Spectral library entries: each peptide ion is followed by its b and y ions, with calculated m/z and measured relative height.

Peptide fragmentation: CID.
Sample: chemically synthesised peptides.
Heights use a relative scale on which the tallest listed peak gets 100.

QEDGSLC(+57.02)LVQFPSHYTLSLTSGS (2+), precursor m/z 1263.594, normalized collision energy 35
| 373.135 | 4 | "b3"
| 430.157 | 3 | "b4"
| 464.235 | 12 | "y5"
| 517.189 | 3 | "b5"
| 551.267 | 17 | "y6"
| 576.780 | 2 | "y11^2"
| 625.307 | 4 | "y12^2"
| 630.273 | 16 | "b6"
| 664.351 | 16 | "y7"
| 765.399 | 6 | "y8"
| 790.304 | 6 | "b7"
| 812.404 | 5 | "y15^2"
| 881.399 | 12 | "b15^2"
| 903.388 | 14 | "b8"
| 928.462 | 13 | "y9"
| 948.962 | 6 | "y17^2"
| 988.465 | 12 | "b17^2"
| 1002.456 | 43 | "b9"
| 1005.504 | 15 | "y18^2"
| 1049.020 | 10 | "y19^2"
| 1065.521 | 21 | "y10"
| 1077.530 | 6 | "y20^2"
| 1135.044 | 11 | "y21^2"
| 1139.046 | 7 | "b20^2"
| 1152.553 | 13 | "y11"
| 1199.565 | 14 | "y22^2"
| 1211.073 | 11 | "b22^2"
| 1249.606 | 100 | "y12"
| 1277.583 | 13 | "b11"
| 1374.636 | 7 | "b12"
| 1396.674 | 76 | "y13"
| 1461.668 | 5 | "b13"
| 1524.733 | 33 | "y14"
| 1598.727 | 4 | "b14"
| 1623.801 | 27 | "y15"
| 1736.885 | 11 | "y16"
| 1761.790 | 5 | "b15"
| 1862.838 | 4 | "b16"
| 1896.916 | 7 | "y17"
| 1975.922 | 9 | "b17"

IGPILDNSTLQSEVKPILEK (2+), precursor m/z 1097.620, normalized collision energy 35
| 381.250 | 6 | "b4"
| 389.239 | 14 | "y3"
| 494.334 | 8 | "b5"
| 502.324 | 3 | "y4"
| 599.376 | 100 | "y5"
| 609.361 | 17 | "b6"
| 642.382 | 2 | "y11^2"
| 723.404 | 7 | "b7"
| 727.471 | 47 | "y6"
| 736.422 | 2 | "y13^2"
| 793.443 | 20 | "y14^2"
| 798.436 | 2 | "b15^2"
| 810.436 | 5 | "b8"
| 826.540 | 27 | "y7"
| 850.957 | 7 | "y15^2"
| 903.504 | 2 | "b17^2"
| 907.499 | 30 | "y16^2"
| 911.483 | 8 | "b9"
| 955.582 | 23 | "y8"
| 960.046 | 4 | "b18^2"
| 1012.567 | 88 | "y18^2"
| 1024.567 | 33 | "b10"
| 1042.614 | 64 | "y9"
| 1152.626 | 26 | "b11"
| 1170.673 | 29 | "y10"
| 1239.658 | 8 | "b12"
| 1283.757 | 26 | "y11"
| 1368.701 | 13 | "b13"
| 1384.805 | 24 | "y12"
| 1467.769 | 41 | "b14"
| 1471.837 | 21 | "y13"
| 1585.880 | 42 | "y14"
| 1595.864 | 29 | "b15"
| 1692.917 | 2 | "b16"
| 1700.906 | 32 | "y15"
| 1806.001 | 9 | "b17"
| 1813.991 | 14 | "y16"
| 1919.085 | 4 | "b18"
| 1927.075 | 1 | "y17"

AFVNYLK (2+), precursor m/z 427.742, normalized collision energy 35
| 147.113 | 2 | "y1"
| 219.113 | 28 | "b2"
| 260.197 | 2 | "y2"
| 318.181 | 6 | "b3"
| 392.224 | 6 | "y6^2"
| 423.260 | 1 | "y3"
| 432.224 | 1 | "b4"
| 537.303 | 18 | "y4"
| 595.287 | 1 | "b5"
| 636.372 | 100 | "y5"
| 708.372 | 4 | "b6"
| 783.440 | 3 | "y6"

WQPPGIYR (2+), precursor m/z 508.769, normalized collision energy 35
| 175.119 | 1 | "y1"
| 303.174 | 1 | "y5^2"
| 315.145 | 49 | "b2"
| 338.182 | 1 | "y2"
| 351.700 | 18 | "y6^2"
| 412.198 | 1 | "b3"
| 415.730 | 1 | "y7^2"
| 451.266 | 1 | "y3"
| 605.341 | 2 | "y5"
| 679.356 | 1 | "b6"
| 702.393 | 100 | "y6"
| 830.452 | 1 | "y7"
| 842.420 | 1 | "b7"

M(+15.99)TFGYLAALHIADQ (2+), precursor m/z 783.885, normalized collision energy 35
| 249.090 | 7 | "b2"
| 262.103 | 12 | "y2"
| 333.140 | 5 | "y3"
| 384.206 | 1 | "y7^2"
| 396.159 | 7 | "b3"
| 446.225 | 7 | "y4"
| 453.180 | 4 | "b4"
| 561.276 | 6 | "b10^2"
| 583.283 | 46 | "y5"
| 586.309 | 1 | "y11^2"
| 616.244 | 9 | "b5"
| 617.818 | 9 | "b11^2"
| 653.337 | 18 | "b12^2"
| 659.843 | 4 | "y12^2"
| 696.367 | 32 | "y6"
| 710.850 | 100 | "b13^2"
| 729.328 | 18 | "b6"
| 767.405 | 60 | "y7"
| 800.365 | 15 | "b7"
| 838.442 | 61 | "y8"
| 871.402 | 14 | "b8"
| 951.526 | 41 | "y9"
| 984.486 | 24 | "b9"
| 1114.589 | 12 | "y10"
| 1121.545 | 19 | "b10"
| 1171.611 | 37 | "y11"
| 1234.629 | 20 | "b11"
| 1305.666 | 54 | "b12"
| 1318.679 | 20 | "y12"
| 1419.727 | 2 | "y13"
| 1420.693 | 24 | "b13"